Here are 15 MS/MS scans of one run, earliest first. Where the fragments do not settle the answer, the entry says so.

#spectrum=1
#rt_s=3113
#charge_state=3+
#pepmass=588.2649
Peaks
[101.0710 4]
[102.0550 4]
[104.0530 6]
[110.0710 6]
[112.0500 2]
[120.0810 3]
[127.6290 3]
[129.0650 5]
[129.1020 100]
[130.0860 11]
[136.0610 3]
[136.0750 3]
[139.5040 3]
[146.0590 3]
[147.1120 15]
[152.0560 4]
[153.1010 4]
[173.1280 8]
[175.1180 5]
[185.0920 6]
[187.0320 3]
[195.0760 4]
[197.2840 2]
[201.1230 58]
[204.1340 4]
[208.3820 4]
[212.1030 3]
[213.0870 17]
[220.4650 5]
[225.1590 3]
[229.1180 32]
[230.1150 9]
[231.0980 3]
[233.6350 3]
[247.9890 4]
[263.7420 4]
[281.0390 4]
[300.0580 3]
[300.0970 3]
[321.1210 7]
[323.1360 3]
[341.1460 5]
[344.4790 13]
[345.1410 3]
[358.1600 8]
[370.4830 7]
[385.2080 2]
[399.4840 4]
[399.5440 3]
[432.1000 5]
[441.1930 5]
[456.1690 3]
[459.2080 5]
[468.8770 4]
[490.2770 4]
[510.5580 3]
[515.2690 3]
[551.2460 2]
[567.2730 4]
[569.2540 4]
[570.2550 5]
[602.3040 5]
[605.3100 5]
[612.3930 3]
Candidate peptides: {"LKDLETQSQDGTFDK, carrying a calcium ion in place of two protons (+37.947 Da) at an undetermined site": 0.40, "something unlisted": 0.60}
What each peak is: 101.07 -> immonium Q; 120.08 -> immonium F; 129.10 -> y1-H2O; 130.09 -> y1-NH3; 147.11 -> y1; 225.16 -> b2-NH3; 567.27 -> y5

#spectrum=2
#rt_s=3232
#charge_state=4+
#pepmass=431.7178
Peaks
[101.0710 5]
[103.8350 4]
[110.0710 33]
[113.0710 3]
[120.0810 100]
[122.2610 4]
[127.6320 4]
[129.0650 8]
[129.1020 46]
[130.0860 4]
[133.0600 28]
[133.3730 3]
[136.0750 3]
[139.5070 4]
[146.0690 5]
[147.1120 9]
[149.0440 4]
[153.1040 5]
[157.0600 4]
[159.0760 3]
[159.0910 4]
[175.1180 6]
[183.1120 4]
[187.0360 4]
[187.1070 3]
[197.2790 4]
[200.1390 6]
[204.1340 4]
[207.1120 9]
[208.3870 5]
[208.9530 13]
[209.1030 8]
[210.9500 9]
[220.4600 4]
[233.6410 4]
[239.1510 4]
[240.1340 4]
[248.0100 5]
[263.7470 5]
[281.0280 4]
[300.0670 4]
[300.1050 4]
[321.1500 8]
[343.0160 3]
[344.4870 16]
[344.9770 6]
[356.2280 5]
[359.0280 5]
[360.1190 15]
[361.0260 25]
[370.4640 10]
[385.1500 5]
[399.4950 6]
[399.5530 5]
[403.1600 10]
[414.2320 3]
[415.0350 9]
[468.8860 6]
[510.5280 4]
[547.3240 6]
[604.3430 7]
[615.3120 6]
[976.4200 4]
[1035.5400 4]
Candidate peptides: {"KQVSDGVAHIHASFNN": 0.45, "something unlisted": 0.55}
What each peak is: 101.07 -> immonium Q; 110.07 -> immonium H; 120.08 -> b2-H2O++; 133.06 -> y1; 239.15 -> b2-H2O; 240.13 -> b2-NH3; 356.23 -> b3; 615.31 -> b6; 1035.54 -> b10

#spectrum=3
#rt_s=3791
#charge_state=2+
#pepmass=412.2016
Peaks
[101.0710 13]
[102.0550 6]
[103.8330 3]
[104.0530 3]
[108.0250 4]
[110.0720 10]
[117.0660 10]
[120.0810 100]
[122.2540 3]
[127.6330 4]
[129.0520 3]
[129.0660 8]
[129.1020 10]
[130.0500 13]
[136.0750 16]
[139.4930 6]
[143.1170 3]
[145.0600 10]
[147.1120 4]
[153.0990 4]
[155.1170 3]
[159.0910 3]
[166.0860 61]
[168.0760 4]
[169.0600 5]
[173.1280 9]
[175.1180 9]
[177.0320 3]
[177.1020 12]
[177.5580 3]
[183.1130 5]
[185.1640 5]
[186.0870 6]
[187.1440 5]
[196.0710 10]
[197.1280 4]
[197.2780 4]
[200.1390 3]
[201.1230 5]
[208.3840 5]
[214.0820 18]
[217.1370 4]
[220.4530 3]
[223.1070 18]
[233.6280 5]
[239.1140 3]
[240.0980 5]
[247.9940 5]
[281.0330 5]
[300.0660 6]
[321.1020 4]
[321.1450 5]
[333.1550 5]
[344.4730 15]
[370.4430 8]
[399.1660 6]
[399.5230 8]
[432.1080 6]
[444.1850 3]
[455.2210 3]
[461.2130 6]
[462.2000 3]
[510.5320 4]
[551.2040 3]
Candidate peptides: no confident match

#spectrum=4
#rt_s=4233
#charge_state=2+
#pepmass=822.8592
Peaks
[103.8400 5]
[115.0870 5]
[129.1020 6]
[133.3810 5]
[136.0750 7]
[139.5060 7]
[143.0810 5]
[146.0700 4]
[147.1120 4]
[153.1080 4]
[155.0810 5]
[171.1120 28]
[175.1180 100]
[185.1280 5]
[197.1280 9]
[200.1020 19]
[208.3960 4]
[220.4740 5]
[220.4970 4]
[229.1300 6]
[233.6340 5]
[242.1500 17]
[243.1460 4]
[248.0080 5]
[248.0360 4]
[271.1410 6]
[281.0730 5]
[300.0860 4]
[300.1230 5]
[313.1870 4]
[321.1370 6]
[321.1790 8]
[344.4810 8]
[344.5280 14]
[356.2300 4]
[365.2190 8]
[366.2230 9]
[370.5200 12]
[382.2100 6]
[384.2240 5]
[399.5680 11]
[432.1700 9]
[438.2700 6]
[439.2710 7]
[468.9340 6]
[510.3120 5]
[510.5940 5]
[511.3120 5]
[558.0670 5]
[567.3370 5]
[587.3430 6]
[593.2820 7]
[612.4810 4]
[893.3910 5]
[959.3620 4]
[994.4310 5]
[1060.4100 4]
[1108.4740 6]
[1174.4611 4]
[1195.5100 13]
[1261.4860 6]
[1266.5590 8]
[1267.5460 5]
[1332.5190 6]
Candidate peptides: {"IGAAASNTNADW(+31.99)YCR": 0.50, "IGAAASNTNADWYC(+31.99)R": 0.40, "something unlisted": 0.10}
Too few site-determining ions to place the modification firmly.
What each peak is (best match): 136.08 -> immonium Y; 171.11 -> b2; 175.12 -> y1; 200.10 -> GAA internal; 242.15 -> b3; 271.14 -> GAAA internal; 313.19 -> b4; 356.23 -> a5; 384.22 -> b5; 959.36 -> y7; 1060.41 -> y8; 1174.46 -> y9; 1261.49 -> y10; 1332.52 -> y11

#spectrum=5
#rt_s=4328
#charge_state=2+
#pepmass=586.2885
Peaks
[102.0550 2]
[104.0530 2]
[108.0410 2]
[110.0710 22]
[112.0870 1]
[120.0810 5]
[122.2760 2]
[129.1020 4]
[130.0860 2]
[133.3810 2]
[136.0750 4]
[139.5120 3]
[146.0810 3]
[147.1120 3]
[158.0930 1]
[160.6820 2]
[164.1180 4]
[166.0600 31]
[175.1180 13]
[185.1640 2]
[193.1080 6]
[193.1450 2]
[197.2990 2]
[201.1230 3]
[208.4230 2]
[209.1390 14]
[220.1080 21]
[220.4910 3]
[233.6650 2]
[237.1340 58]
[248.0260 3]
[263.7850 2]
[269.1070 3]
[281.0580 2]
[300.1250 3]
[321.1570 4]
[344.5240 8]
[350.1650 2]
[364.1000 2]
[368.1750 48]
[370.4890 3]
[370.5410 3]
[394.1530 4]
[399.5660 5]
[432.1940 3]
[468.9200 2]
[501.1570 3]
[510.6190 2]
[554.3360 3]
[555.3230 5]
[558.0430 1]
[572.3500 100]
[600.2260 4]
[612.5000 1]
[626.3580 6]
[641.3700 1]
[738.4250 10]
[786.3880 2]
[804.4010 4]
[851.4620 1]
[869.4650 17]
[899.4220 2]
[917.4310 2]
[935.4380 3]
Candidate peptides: {"VHMPC(+31.99)NGILR": 0.40, "something unlisted": 0.60}
What each peak is: 104.05 -> immonium M; 110.07 -> immonium H; 112.09 -> immonium R-NH3; 158.09 -> y1-NH3; 175.12 -> y1; 209.14 -> a2; 237.13 -> b2; 269.11 -> HM internal; 350.17 -> b3-H2O; 364.10 -> MPC(+31.99) internal; 368.18 -> b3; 501.16 -> HMPC(+31.99) internal; 555.32 -> y5-NH3; 572.35 -> y5; 600.23 -> b5; 804.40 -> y7; 935.44 -> y8

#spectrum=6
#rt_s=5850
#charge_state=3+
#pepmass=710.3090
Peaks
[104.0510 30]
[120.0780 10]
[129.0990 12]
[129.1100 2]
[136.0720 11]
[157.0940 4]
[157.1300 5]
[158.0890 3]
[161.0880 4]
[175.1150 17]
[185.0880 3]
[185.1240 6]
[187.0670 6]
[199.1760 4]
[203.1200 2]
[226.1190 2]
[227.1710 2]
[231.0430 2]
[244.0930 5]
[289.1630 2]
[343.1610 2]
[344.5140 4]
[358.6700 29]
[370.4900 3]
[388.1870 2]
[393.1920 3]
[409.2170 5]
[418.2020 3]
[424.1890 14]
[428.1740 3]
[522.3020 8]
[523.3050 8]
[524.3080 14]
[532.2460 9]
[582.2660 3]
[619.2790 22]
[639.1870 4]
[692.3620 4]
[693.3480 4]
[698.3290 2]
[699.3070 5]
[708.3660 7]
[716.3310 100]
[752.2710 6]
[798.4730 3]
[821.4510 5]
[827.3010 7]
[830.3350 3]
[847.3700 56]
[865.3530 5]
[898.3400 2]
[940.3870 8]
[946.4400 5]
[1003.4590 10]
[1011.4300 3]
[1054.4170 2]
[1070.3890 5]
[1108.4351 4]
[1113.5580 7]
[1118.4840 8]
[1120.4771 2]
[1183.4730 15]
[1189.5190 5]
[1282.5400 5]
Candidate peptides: {"SC(+305.07)AFLIADGVMPSNENR": 0.85, "something unlisted": 0.15}
Precursor error: +1.3 ppm | Intensity explained: 65% | Bonds covered: 11 of 16 | Stretches of unproven order: S1-L5, N16-R17
What each peak is: 104.05 -> immonium M; 120.08 -> immonium F; 244.09 -> NE internal; 289.16 -> y2; 343.16 -> ADGV internal; 358.67 -> y6++; 418.20 -> y3; 424.19 -> y7++; 428.17 -> PSNE internal; 532.25 -> y4; 619.28 -> y5; 699.31 -> y6-NH3; 716.33 -> y6; 827.30 -> b5; 830.34 -> y7-NH3; 847.37 -> y7; 940.39 -> b6; 946.44 -> y8; 1003.46 -> y9; 1011.43 -> b7; 1108.44 -> b8-H2O; 1118.48 -> y10; 1183.47 -> b9; 1189.52 -> y11; 1282.54 -> b10

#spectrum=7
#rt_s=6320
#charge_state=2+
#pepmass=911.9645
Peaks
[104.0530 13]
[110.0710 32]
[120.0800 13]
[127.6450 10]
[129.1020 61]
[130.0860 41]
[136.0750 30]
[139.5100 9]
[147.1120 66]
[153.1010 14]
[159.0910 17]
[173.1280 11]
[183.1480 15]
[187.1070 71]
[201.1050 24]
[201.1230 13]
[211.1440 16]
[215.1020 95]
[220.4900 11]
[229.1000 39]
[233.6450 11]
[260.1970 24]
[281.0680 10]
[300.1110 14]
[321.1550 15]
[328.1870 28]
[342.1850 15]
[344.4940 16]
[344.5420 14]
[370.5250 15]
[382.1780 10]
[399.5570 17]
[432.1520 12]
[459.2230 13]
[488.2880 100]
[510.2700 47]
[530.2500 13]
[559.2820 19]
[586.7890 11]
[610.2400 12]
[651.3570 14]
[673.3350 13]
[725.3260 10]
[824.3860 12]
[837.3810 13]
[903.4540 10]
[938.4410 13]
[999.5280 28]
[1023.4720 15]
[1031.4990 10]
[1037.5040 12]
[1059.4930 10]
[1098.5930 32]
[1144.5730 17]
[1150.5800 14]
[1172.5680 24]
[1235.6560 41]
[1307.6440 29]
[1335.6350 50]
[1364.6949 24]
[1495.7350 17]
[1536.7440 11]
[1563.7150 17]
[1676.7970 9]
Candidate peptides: no peptide assigned

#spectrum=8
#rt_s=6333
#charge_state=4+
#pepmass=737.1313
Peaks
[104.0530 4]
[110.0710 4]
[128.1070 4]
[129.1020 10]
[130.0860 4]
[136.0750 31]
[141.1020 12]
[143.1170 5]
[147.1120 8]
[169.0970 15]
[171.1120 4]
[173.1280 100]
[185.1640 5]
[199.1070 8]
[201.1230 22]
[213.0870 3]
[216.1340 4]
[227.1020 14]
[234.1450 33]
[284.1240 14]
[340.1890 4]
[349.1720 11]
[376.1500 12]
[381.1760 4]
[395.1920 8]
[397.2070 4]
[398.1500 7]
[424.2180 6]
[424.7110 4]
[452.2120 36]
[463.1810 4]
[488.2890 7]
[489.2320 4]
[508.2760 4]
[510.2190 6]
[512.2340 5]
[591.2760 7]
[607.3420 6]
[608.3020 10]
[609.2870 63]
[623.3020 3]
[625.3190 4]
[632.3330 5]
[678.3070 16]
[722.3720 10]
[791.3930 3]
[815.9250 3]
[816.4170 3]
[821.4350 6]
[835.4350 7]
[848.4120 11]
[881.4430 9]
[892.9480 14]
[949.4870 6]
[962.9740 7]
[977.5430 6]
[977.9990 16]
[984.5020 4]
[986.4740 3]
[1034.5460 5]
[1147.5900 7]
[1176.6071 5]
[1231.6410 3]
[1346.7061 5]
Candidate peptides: {"SIPADPAPELGLDTSRPIMYVLPYN(+0.98)SK": 0.99}
Precursor error: +2.3 ppm | Intensity explained: 80% | Bonds covered: 16 of 26 | Stretches of unproven order: S1-I2, P3-D5, P6-A7, P8-E9, T14-M19
What each peak is: 104.05 -> immonium M; 129.10 -> y1-H2O; 130.09 -> y1-NH3; 136.08 -> immonium Y; 141.10 -> PA-CO internal; 143.12 -> LG-CO internal; 147.11 -> y1; 169.10 -> PA internal; 171.11 -> LG internal; 173.13 -> a2; 199.11 -> PE-CO internal; 201.12 -> b2; 213.09 -> DP internal; 216.13 -> y2-H2O; 227.10 -> PE internal; 234.15 -> y2; 284.12 -> PAD internal; 340.19 -> PEL internal; 349.17 -> y3; 376.15 -> PYN(+0.98) internal; 381.18 -> PADP internal; 395.19 -> PAPE internal; 397.21 -> IPAD internal; 452.21 -> PADPA internal; 463.18 -> PYN(+0.98)S internal; 489.23 -> LPYN(+0.98) internal; 508.28 -> PAPEL internal; 512.23 -> y4; 591.28 -> y5-H2O; 609.29 -> y5; 625.32 -> PELGLD internal; 722.37 -> y6; 821.44 -> y7; 835.44 -> y14++; 892.95 -> y15++; 949.49 -> y16++; 978.00 -> y17++; 984.50 -> y8; 1034.55 -> y18++; 1147.59 -> y20++; 1231.64 -> y22++

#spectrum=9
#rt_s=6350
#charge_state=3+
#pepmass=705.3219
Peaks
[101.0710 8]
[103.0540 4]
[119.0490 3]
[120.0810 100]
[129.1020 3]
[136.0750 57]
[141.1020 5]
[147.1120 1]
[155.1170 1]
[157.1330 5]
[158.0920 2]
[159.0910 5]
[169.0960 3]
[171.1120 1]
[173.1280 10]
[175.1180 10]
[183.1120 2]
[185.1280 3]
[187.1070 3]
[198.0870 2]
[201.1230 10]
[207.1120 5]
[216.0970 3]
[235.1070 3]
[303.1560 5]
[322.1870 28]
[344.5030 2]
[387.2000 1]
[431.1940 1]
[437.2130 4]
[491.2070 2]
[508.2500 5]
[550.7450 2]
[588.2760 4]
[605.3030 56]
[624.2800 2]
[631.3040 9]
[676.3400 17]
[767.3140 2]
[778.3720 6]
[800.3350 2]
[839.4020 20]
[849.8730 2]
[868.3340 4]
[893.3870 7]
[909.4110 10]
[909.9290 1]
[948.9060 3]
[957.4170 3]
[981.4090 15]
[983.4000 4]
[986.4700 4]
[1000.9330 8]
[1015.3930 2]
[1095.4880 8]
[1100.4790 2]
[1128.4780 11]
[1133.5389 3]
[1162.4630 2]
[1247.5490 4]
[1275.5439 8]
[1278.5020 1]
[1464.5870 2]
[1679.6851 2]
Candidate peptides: {"ISQSVDDVDFFYAPADFR with a sodium ion in place of a proton (+21.982 Da) (unlocalised)": 0.90}
What each peak is: 101.07 -> immonium Q; 120.08 -> immonium F; 136.08 -> immonium Y; 141.10 -> AP-CO internal; 158.09 -> y1-NH3; 169.10 -> AP internal; 173.13 -> a2; 175.12 -> y1; 183.11 -> b2-H2O; 187.11 -> SV internal; 198.09 -> SQ-H2O internal; 201.12 -> b2; 207.11 -> YA-CO internal; 216.10 -> SQ internal; 235.11 -> YA internal; 303.16 -> y5++; 322.19 -> y2; 431.19 -> PADF internal; 437.21 -> y3; 508.25 -> y4; 588.28 -> y5-NH3; 605.30 -> y5; 676.34 -> y6; 767.31 -> b7; 800.34 -> y13++; 839.40 -> y7; 849.87 -> y14++; 893.39 -> y15++; 948.91 -> y16-NH3++; 957.42 -> y16++; 981.41 -> b9; 986.47 -> y8; 1000.93 -> y17++; 1100.48 -> a10; 1128.48 -> b10; 1133.54 -> y9; 1247.55 -> a11; 1275.54 -> b11

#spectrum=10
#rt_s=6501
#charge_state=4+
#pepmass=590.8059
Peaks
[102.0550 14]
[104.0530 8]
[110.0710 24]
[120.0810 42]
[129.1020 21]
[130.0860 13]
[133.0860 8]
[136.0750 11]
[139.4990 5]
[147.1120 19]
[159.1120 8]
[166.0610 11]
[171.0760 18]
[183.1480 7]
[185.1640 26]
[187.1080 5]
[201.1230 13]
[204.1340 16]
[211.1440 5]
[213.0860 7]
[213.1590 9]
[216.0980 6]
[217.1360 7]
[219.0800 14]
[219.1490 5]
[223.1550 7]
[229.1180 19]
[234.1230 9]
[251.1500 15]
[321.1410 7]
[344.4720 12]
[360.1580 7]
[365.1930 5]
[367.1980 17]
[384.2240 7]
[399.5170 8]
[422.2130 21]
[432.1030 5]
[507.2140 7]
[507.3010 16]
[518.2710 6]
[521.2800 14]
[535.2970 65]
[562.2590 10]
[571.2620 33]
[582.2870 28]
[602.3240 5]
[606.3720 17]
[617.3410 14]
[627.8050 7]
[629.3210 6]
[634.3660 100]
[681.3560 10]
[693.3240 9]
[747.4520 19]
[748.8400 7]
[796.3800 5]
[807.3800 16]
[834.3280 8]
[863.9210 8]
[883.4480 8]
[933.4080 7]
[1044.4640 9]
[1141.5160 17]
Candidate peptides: {"LHNGLVIVEMLPPIDVSQYGK and a calcium ion in place of two protons (+37.947 Da), position not fixed by the fragments": 0.90}
What each peak is: 102.06 -> immonium E; 104.05 -> immonium M; 110.07 -> immonium H; 129.10 -> y1-H2O; 130.09 -> y1-NH3; 136.08 -> immonium Y; 147.11 -> y1; 183.15 -> LP-CO internal; 185.16 -> LV-CO internal; 187.11 -> y2-NH3; 201.12 -> VE-CO internal; 204.13 -> y2; 211.14 -> LP internal; 213.16 -> LV internal; 216.10 -> SQ internal; 223.16 -> a2; 229.12 -> VE internal; 251.15 -> b2; 360.16 -> VEM internal; 365.19 -> b3; 367.20 -> y3; 384.22 -> NGLV internal; 422.21 -> b4; 507.30 -> a5; 518.27 -> b5-NH3; 535.30 -> b5; 562.26 -> y10-H2O++; 571.26 -> y10++; 582.29 -> y5; 606.37 -> a6; 617.34 -> b6-NH3; 627.81 -> y11++; 634.37 -> b6; 681.36 -> y6; 693.32 -> y12++; 747.45 -> b7; 748.84 -> y13-H2O++; 807.38 -> y14++; 834.33 -> y7; 863.92 -> y15++; 1044.46 -> y9; 1141.52 -> y10

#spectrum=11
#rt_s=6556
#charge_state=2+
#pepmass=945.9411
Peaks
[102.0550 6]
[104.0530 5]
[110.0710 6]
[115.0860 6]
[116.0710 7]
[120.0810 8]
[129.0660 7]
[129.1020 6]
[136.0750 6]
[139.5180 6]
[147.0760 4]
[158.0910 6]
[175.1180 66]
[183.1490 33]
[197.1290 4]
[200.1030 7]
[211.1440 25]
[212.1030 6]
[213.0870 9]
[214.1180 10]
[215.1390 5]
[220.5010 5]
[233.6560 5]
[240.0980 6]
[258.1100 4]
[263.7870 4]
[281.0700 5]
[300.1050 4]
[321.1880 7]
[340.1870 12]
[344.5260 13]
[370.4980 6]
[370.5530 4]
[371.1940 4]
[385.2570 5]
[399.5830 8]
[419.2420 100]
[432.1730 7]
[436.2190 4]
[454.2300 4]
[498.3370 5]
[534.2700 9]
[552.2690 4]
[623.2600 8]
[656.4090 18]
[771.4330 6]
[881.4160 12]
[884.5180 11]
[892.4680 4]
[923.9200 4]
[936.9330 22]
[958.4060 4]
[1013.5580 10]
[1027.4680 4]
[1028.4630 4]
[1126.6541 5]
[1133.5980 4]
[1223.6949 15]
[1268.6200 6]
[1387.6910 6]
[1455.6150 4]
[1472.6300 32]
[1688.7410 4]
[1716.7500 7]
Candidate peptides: {"EQLTEQLNCYLDLMR with a sodium ion in place of a proton (+21.982 Da); the site is not settled": 0.90}
What each peak is: 102.06 -> a1; 104.05 -> immonium M; 136.08 -> immonium Y; 158.09 -> y1-NH3; 175.12 -> y1; 197.13 -> LT-H2O internal; 215.14 -> LT internal; 240.10 -> b2-H2O; 258.11 -> b2; 371.19 -> b3; 419.24 -> y3; 454.23 -> b4-H2O; 534.27 -> y4; 623.26 -> b5; 881.42 -> y14++; 936.93 -> p-H2O++; 1027.47 -> y8; 1028.46 -> y8 isotope; 1268.62 -> y10; 1455.62 -> b12-NH3; 1472.63 -> b12; 1716.75 -> b14

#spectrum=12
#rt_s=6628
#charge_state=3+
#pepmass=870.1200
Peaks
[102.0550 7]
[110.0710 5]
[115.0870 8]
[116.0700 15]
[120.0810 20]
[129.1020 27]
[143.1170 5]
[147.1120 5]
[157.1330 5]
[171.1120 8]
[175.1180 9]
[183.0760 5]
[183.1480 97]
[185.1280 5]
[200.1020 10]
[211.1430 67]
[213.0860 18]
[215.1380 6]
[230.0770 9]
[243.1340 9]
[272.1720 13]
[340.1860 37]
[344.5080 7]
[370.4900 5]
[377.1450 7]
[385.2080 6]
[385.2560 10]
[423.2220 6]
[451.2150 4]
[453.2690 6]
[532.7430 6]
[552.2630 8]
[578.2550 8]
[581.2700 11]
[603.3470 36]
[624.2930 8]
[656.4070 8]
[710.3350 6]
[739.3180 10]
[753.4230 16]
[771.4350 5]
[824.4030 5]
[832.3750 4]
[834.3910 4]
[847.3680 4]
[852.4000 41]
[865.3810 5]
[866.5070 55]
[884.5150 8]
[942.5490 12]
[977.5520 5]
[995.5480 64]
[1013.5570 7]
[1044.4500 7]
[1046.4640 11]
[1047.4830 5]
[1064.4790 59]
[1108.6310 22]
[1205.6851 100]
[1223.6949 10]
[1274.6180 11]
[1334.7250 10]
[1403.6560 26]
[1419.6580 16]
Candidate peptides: no confident match

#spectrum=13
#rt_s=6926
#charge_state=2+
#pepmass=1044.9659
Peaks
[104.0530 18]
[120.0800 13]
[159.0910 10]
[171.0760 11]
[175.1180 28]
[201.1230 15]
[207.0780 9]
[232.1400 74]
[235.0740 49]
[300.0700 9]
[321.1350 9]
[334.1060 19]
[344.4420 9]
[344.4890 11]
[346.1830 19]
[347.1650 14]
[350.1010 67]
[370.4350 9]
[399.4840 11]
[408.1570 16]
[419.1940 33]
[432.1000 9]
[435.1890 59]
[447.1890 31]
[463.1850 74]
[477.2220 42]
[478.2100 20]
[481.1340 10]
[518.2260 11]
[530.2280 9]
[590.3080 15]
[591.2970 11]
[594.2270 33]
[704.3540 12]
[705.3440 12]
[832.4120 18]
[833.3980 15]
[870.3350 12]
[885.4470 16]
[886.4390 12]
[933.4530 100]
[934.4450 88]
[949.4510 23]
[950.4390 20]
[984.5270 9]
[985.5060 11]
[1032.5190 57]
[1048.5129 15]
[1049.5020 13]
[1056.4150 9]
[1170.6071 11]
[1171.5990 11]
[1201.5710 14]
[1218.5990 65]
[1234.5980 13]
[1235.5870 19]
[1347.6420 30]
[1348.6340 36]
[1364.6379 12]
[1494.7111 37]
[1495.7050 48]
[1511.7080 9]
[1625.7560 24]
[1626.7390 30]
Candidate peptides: {"M(+15.99)SDIMFEWVTQNIMNGR at M+1": 0.90}
Intensity explained: 67% | Bonds covered: 15 of 16 | Stretches of unproven order: M1-S2
What each peak is: 104.05 -> immonium M; 120.08 -> immonium F; 159.09 -> immonium W; 171.08 -> b2-CH4SO; 175.12 -> y1; 201.12 -> VT internal; 207.08 -> a2; 232.14 -> y2; 235.07 -> b2; 346.18 -> y3; 350.10 -> b3; 408.16 -> MFE internal; 435.19 -> a4; 447.19 -> SDIM internal; 463.19 -> b4; 477.22 -> y4; 530.23 -> b5-CH4SO; 590.31 -> y5; 594.23 -> b5; 704.35 -> y6; 832.41 -> y7; 870.34 -> b7; 933.45 -> y8; 1032.52 -> y9; 1056.42 -> b8; 1201.57 -> y10-NH3; 1218.60 -> y10; 1347.64 -> y11; 1348.63 -> y11 isotope; 1494.71 -> y12; 1495.71 -> y12 isotope; 1625.76 -> y13

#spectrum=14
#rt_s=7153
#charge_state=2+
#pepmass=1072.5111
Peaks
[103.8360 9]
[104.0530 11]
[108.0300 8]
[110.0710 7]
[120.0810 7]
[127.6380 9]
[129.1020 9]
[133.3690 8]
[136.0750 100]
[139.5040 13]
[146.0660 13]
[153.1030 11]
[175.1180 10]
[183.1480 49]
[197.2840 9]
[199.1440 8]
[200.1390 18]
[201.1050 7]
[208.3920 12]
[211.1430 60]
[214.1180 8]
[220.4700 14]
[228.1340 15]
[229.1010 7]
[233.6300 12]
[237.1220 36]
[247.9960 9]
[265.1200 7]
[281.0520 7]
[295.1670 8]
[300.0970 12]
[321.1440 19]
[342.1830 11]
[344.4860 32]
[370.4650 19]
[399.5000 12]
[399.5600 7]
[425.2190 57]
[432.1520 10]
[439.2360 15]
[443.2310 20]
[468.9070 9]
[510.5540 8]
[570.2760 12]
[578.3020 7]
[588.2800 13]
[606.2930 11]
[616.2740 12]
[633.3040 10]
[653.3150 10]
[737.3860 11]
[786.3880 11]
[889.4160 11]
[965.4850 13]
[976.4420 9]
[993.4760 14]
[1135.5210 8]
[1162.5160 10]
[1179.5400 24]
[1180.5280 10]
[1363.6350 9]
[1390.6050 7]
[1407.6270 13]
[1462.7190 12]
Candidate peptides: {"NLGQGYVNFGEPMPLMTYL": 0.85, "something unlisted": 0.15}
Precursor error: -2.0 ppm | Intensity explained: 36% | Bonds covered: 6 of 18 | Stretches of unproven order: N1-L2, G3-Y6, V7-F9, G10-E11, P12-M13, P14-T17, Y18-L19
What each peak is: 104.05 -> immonium M; 120.08 -> immonium F; 136.08 -> immonium Y; 200.14 -> a2; 228.13 -> b2; 295.17 -> y2; 342.18 -> MPL internal; 439.24 -> PMPL internal; 443.23 -> PLMT internal; 570.28 -> PMPLM internal; 606.29 -> PLMTY internal; 616.27 -> b6-NH3; 633.30 -> b6; 737.39 -> y6; 965.49 -> y8; 976.44 -> b9-NH3; 993.48 -> b9; 1162.52 -> b11-NH3; 1179.54 -> b11; 1390.61 -> b13-NH3; 1407.63 -> b13

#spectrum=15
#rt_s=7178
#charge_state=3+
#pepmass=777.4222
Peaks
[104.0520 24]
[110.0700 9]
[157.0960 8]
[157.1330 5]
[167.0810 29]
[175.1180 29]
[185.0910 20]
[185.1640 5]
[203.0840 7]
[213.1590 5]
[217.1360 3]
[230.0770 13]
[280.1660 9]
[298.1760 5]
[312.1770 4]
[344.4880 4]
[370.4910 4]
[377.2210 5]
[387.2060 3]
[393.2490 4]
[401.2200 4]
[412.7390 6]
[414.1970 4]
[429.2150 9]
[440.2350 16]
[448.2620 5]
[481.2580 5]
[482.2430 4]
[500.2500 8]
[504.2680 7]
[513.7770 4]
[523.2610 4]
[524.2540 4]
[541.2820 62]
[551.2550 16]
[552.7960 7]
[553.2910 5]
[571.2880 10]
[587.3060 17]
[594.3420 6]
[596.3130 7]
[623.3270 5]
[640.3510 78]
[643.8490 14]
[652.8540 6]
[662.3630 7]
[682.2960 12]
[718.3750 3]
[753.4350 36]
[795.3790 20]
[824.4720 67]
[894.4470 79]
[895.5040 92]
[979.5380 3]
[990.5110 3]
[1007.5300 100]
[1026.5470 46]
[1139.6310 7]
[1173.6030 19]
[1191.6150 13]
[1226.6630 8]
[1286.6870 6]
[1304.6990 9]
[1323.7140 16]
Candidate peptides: {"N(+0.98)NIAHMLVLPSLMAAIVTQHR": 0.75, "NN(+0.98)IAHMLVLPSLMAAIVTQHR": 0.20}
Too few site-determining ions to place the modification firmly.
What each peak is (best match): 104.05 -> immonium M; 110.07 -> immonium H; 157.10 -> PS-CO internal; 167.08 -> PS-H2O internal; 175.12 -> y1; 185.09 -> PS internal; 185.16 -> LV-CO internal; 203.08 -> MA internal; 213.16 -> LV internal; 230.08 -> b2; 280.17 -> LPS-H2O internal; 298.18 -> LPS internal; 312.18 -> y2; 377.22 -> y6++; 387.21 -> LMAA internal; 412.74 -> y7++; 414.20 -> b4; 429.22 -> PSLM internal; 440.24 -> y3; 448.26 -> y8++; 481.26 -> HMLV internal; 500.25 -> PSLMA internal; 504.27 -> b9++; 513.78 -> y9++; 523.26 -> a5; 524.25 -> y4-NH3; 541.28 -> y4; 551.26 -> b5; 552.80 -> b10++; 571.29 -> PSLMAA internal; 587.31 -> b11-H2O++; 596.31 -> b11++; 623.33 -> y5-NH3; 640.35 -> y5; 643.85 -> b12-H2O++; 652.85 -> b12++; 662.36 -> y12++; 682.30 -> b6; 718.38 -> b13++; 753.44 -> y6; 795.38 -> b7; 824.47 -> y7; 894.45 -> b8; 895.50 -> y8; 979.54 -> a9; 990.51 -> b9-NH3; 1007.53 -> b9; 1026.55 -> y9; 1139.63 -> y10; 1173.60 -> b11-H2O; 1191.62 -> b11; 1226.66 -> y11; 1286.69 -> b12-H2O; 1304.70 -> b12; 1323.71 -> y12

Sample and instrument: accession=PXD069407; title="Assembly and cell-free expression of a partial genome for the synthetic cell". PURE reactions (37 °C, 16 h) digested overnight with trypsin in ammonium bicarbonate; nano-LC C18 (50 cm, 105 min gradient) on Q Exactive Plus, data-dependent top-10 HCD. Sample details: material: cell-free expression reaction (PURE system); time: 16 h at 37 °C; extract: tryptic digest. Protease used: trypsin.